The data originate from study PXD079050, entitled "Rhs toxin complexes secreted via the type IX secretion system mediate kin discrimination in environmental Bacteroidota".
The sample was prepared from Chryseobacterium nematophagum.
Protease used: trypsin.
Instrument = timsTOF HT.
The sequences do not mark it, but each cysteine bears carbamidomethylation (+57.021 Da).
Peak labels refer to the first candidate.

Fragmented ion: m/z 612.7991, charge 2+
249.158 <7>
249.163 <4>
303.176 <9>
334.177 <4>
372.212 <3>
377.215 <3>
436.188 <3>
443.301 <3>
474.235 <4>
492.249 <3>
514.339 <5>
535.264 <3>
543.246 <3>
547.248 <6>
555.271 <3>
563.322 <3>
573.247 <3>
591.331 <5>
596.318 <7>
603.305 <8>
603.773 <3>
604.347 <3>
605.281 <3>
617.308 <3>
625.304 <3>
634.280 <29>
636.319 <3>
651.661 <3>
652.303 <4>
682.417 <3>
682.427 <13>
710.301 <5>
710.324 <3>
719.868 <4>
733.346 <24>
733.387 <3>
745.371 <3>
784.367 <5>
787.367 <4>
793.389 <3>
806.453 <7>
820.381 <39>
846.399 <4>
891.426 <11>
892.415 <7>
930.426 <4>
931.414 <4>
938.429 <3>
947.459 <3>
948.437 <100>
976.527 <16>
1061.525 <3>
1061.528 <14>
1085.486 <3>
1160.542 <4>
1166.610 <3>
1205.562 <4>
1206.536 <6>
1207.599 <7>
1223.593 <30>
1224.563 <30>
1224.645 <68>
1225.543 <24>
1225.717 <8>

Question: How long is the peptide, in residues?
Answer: Number of residues: 11.

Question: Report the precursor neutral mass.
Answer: First m/z − 1.00728, then × 2: 1223.584 Da.

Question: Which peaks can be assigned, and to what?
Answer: 303.176 is y2 +QR | 547.248 is y4 +ED | 634.280 is y5 +S | 733.346 is y6 +V | 820.381 is y7 +S | 891.426 is y8 +A | 948.437 is y9 +G | 1061.525 is y10 +L | 334.177 is b3 +YLG | 492.249 is b5 +AS | 930.426 is y9-H2O | 931.414 is y9-NH3 | 474.235 is b5-H2O | 249.158 is a2

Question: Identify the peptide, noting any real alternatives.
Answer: YLGASVSEDQR, probability 99%